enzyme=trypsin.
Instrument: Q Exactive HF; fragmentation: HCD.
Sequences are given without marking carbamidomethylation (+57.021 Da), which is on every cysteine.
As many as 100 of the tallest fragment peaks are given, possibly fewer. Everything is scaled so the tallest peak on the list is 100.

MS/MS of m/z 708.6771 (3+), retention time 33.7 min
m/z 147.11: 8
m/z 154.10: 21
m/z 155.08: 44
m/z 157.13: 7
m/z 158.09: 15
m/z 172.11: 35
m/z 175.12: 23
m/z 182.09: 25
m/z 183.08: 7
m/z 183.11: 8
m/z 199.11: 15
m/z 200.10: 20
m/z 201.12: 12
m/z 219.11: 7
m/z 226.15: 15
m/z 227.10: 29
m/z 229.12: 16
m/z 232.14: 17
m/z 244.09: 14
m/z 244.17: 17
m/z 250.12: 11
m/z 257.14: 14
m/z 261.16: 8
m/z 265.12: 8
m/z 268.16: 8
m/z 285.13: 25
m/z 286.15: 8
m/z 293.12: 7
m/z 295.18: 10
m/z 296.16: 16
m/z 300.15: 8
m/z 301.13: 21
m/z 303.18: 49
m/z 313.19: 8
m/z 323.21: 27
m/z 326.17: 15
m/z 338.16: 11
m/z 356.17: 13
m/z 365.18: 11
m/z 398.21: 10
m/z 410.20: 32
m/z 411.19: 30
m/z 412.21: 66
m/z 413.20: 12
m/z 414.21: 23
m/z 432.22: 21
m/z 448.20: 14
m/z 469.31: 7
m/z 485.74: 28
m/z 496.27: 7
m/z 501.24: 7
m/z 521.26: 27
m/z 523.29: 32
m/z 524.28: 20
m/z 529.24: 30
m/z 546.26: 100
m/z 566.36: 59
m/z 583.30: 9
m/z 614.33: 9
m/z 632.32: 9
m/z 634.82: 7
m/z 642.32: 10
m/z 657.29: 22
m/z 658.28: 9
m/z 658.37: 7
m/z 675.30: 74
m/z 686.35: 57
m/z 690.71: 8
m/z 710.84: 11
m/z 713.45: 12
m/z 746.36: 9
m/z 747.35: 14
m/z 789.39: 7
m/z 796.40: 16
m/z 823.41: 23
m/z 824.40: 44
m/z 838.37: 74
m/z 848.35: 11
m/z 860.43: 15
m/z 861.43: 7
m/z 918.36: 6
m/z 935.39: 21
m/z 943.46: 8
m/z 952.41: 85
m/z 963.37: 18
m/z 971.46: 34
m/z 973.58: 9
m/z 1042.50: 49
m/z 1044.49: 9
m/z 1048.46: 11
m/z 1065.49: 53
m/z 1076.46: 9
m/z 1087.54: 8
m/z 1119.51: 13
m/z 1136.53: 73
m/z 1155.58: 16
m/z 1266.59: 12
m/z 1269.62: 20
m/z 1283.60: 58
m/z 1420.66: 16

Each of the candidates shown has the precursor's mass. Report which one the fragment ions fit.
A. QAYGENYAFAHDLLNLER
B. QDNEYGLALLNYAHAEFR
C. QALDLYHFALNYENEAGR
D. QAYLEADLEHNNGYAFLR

Best fit: C

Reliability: near certain
What each peak is: [(158.09, "y1-NH3"), (172.11, "a2"), (175.12, "y1"), (182.09, "b2-H2O"), (183.08, "b2-NH3"), (200.10, "b2"), (201.12, "int(LD-CO)"), (219.11, "int(FA)"), (229.12, "int(LD)"), (232.14, "y2"), (244.09, "int(EN)"), (257.14, "int(HF-CO)"), (285.13, "int(HF)"), (295.18, "b3-H2O"), (296.16, "b3-NH3"), (300.15, "int(ALD)"), (301.13, "int(YH)"), (303.18, "y3"), (313.19, "b3"), (338.16, "y6^2"), (356.17, "int(HFA)"), (410.20, "b4-H2O"), (411.19, "b4-NH3"), (412.21, "b7-H2O^2"), (414.21, "y4-H2O"), (432.22, "y4"), (448.20, "int(YHF)"), (485.74, "b8-H2O^2"), (521.26, "b9-H2O^2"), (523.29, "b5-H2O"), (524.28, "b5-NH3"), (529.24, "y5-NH3"), (546.26, "y5"), (634.82, "b11-H2O^2"), (657.29, "y6-H2O"), (658.28, "y6-NH3"), (675.30, "y6"), (686.35, "b6-H2O"), (710.84, "y12^2"), (823.41, "b7-H2O"), (824.40, "b7-NH3"), (838.37, "y7"), (935.39, "y8-NH3"), (952.41, "y8"), (971.46, "b8-NH3"), (1042.50, "b9-NH3"), (1048.46, "y9-NH3"), (1065.49, "y9"), (1119.51, "y10-NH3"), (1136.53, "y10"), (1155.58, "b10-NH3"), (1269.62, "b11-NH3"), (1283.60, "y11"), (1420.66, "y12")]